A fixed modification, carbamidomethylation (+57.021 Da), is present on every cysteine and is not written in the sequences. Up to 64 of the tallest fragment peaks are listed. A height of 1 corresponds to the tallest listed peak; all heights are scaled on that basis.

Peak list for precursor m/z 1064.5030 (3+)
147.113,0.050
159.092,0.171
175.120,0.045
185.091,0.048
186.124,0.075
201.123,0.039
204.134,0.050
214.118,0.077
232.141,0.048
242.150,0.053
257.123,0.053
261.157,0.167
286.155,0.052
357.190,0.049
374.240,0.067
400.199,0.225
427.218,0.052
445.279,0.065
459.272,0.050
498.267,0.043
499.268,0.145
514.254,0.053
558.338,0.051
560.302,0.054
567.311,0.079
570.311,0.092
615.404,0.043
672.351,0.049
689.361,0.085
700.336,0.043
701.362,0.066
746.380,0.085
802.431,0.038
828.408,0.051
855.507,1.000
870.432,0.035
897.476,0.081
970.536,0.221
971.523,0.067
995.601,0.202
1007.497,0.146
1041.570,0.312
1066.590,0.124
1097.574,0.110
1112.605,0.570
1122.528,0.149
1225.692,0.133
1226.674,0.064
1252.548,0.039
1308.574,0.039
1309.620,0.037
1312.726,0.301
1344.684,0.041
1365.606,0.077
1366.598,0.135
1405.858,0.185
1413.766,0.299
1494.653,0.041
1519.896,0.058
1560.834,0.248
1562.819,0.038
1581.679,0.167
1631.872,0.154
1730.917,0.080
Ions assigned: 147.113 (y1), 204.134 (y2), 261.157 (y3), 374.240 (y4), 445.279 (y5), 560.302 (y6), 746.380 (y7), 1007.497 (y10), 1122.528 (y11), 1308.574 (y13), 1365.606 (y14), 1494.653 (y15), 1581.679 (y16), 257.123 (b3), 498.267 (b5), 828.408 (b8), 1097.574 (b11), 186.124 (y2-18), 242.150 (int ALG), 427.218 (int PSEL), 514.254 (int PSELS), 159.092 (Imm-W)
Best candidate: GAQQLCGILGVSPSELSEGGEDGGFWDALGGK (99%)
Chemical formula: C137H211N37O49S; Calculated monoisotopic mass: 3190.4877 Da; Explained intensity: 24%; Cleavages seen: 17 of 31; Protein: Gelsolin (gsna, A0A8M9P366); Residues: 574-605; Organism: Danio rerio; Observed mass: 3190.487 Da; Order not shown by the fragments: G1-Q3, Q4-L5, C6-I8, L9-V11, S12-L16, G20-E21, G23-F25

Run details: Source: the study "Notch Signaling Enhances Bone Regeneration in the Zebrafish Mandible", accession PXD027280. Sample species: Danio rerio. Recorded for this sample: material: regenerating mandible tissue. Protein digestion was performed with trypsin. Instrument of acquisition: Q Exactive HF. Fragment peaks have been charge-reduced to 1+ wherever their charge could be determined.